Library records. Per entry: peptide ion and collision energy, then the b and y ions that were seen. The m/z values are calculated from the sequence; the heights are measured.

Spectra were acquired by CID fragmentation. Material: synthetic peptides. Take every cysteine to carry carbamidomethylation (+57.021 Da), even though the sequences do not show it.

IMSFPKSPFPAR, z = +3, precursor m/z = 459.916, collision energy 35
172.108,2 y3(2+); 175.119,3 y1;
245.132,13 b2; 246.156,3 y2;
294.169,5 y5(2+); 332.164,2 b3;
337.685,2 y6(2+); 343.209,15 y3;
352.694,1 b6(2+); 396.210,2 b7(2+);
401.732,2 y7(2+); 444.736,9 b8(2+);
450.259,25 y8(2+); 479.232,2 b4;
490.277,2 y4; 518.270,6 b9(2+);
523.793,2 y9(2+); 566.797,4 b10(2+);
567.309,100 y10(2+); 576.285,5 b5;
587.330,4 y5; 602.315,1 b11(2+);
632.829,15 y11(2+); 674.362,2 y6;
704.380,2 b6; 791.412,2 b7;
802.457,1 y7; 888.465,1 b8;
899.510,1 y8; 1035.533,1 b9

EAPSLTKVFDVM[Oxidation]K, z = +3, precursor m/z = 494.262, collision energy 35
147.113,2 y1; 197.112,1 y3(2+);
201.087,3 b2; 254.625,4 y4(2+);
294.148,4 y2; 298.140,1 b3;
328.160,44 y5(2+); 364.203,1 b7(2+);
377.694,15 y6(2+); 385.172,1 b4;
393.217,13 y3; 413.737,1 b8(2+);
441.741,28 y7(2+); 487.271,2 b9(2+);
492.265,1 y8(2+); 498.256,1 b5;
508.244,38 y4; 544.785,1 b10(2+);
548.807,15 y9(2+); 592.323,33 y10(2+);
599.304,1 b6; 640.850,43 y11(2+);
655.312,100 y5; 667.837,1 b12(2+);
676.368,1 y12(2+); 727.398,1 b7;
754.380,34 y6

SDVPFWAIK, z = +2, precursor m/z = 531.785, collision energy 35
203.066,4 b2; 260.197,1 y2;
302.135,24 b3; 331.234,2 y3;
381.221,8 y6(2+); 399.187,1 b4;
430.755,23 y7(2+); 488.269,1 y8(2+);
517.313,1 y4; 546.256,1 b5;
664.382,2 y5; 732.335,2 b6;
761.434,100 y6; 803.372,1 b7;
860.503,11 y7; 916.456,5 b8;
975.530,1 y8

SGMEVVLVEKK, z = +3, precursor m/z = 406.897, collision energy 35
138.108,1 y2(2+); 145.061,6 b2;
147.113,3 y1; 202.629,1 y3(2+);
252.163,3 y4(2+); 275.208,7 y2;
276.101,6 b3; 308.705,8 y5(2+);
358.239,4 y6(2+); 404.250,1 y3;
407.773,1 y7(2+); 472.295,28 y8(2+);
503.319,13 y4; 504.212,12 b5;
536.789,2 b10(2+); 537.815,100 y9(2+);
566.326,62 y10(2+); 603.281,6 b6;
616.403,11 y5; 715.471,3 y6;
716.365,5 b7; 814.540,1 y7;
815.433,1 b8; 943.582,1 y8;
944.476,1 b9

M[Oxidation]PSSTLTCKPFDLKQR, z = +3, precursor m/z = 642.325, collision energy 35
216.140,1 y3(2+); 245.095,12 b2;
272.682,9 y4(2+); 303.178,4 y2;
330.195,2 y5(2+); 332.127,3 b3;
419.159,2 b4; 431.272,5 y3;
452.256,24 y7(2+); 511.736,6 b9(2+);
516.303,8 y8(2+); 520.207,7 b5;
544.357,21 y4; 596.319,20 y9(2+);
633.291,100 b6; 633.797,57 b11(2+);
646.843,10 y10(2+); 659.383,9 y5;
691.310,11 b12(2+); 703.385,21 y11(2+);
734.339,5 b7; 747.852,6 b13(2+);
753.909,27 y12(2+); 797.424,44 y13(2+);
806.452,10 y6; 811.899,5 b14(2+);
840.941,88 y14(2+); 875.929,6 b15(2+);
889.467,45 y15(2+); 894.370,6 b8;
903.505,49 y7; 1022.465,6 b9;
1031.600,2 y8; 1119.517,2 b10;
1191.630,1 y9; 1292.678,2 y10;
1381.613,1 b12; 1622.792,1 b14

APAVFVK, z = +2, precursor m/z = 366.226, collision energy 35
147.113,1 y1; 169.097,8 b2;
240.134,2 b3; 246.181,1 y2;
282.181,1 y5(2+); 330.708,100 y6(2+);
339.203,1 b4; 393.250,4 y3;
486.271,1 b5; 492.318,5 y4;
563.355,33 y5; 585.340,2 b6;
660.408,6 y6

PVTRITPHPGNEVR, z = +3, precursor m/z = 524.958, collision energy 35
175.119,4 y1; 197.128,2 b2;
202.119,1 y3(2+); 227.642,1 b4(2+);
259.140,1 y4(2+); 274.187,31 y2;
284.184,1 b5(2+); 287.651,1 y5(2+);
298.176,1 b3; 334.708,3 b6(2+);
336.177,62 y6(2+); 383.235,13 b7(2+);
403.230,2 y3; 404.707,1 y7(2+);
451.764,36 b8(2+); 454.277,3 b4;
500.290,4 b9(2+); 503.757,4 y9(2+);
517.273,7 y4; 560.299,1 y10(2+);
567.361,3 b5; 574.294,19 y5;
585.823,5 b11(2+); 638.349,1 y11(2+);
650.344,69 b12(2+); 668.409,16 b6;
671.347,100 y6; 688.873,13 y12(2+);
699.878,8 b13(2+); 738.408,3 y13(2+);
765.462,1 b7; 808.406,2 y7;
902.521,38 b8; 905.459,1 y8;
999.573,1 b9; 1006.506,1 y9;
1056.595,1 b10; 1119.591,1 y10

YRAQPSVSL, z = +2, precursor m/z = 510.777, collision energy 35
219.134,51 y2; 260.137,1 b4(2+);
308.664,1 b5(2+); 318.202,4 y3;
320.172,4 b2; 352.180,1 b6(2+);
391.209,1 b3; 401.714,15 b7(2+);
405.234,1 y4; 429.246,1 y8(2+);
445.230,73 b8(2+); 502.287,100 y5;
519.267,55 b4; 616.320,2 b5;
630.346,1 y6; 701.383,4 y7;
703.352,10 b6; 802.421,99 b7;
857.484,1 y8; 889.453,13 b8

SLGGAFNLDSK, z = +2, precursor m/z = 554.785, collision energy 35
201.123,14 b2; 234.145,6 y2;
258.145,2 b3; 288.653,1 y5(2+);
315.166,2 b4; 349.172,6 y3;
362.187,1 y6(2+); 386.203,9 b5;
397.706,1 y7(2+); 426.217,1 y8(2+);
454.727,17 y9(2+); 462.256,4 y4;
511.269,3 y10(2+); 533.272,4 b6;
576.299,11 y5; 647.315,1 b7;
723.367,29 y6; 760.399,3 b8;
794.404,6 y7; 851.426,8 y8;
875.426,10 b9; 908.447,100 y9;
962.458,2 b10; 1021.531,1 y10